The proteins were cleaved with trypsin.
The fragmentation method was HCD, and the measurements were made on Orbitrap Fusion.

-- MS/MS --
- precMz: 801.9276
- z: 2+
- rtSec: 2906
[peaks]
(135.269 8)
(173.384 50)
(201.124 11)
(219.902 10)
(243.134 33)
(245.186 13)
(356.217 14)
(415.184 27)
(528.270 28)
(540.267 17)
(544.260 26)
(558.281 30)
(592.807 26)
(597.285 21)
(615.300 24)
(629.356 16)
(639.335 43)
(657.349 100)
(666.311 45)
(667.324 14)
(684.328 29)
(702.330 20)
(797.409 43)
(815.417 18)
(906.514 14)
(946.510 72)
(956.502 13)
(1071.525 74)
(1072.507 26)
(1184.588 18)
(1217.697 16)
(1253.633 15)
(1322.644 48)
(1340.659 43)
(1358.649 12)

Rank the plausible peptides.
ELLSDVPTTDLSSIL (very strong)

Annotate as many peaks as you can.
int LS (201.124), b2 (243.134), y2 (245.186), b3 (356.217), int PTTD (415.184), int PTTDL (528.270), b5-H2O (540.267), b5 (558.281), int PTTDLS (615.300), y6-H2O (629.356), b6-H2O (639.335), b6 (657.349), y9 (946.510), b9 (956.502), b10 (1071.525), b11 (1184.588), b12-H2O (1253.633), b13-H2O (1340.659), b13 (1358.649)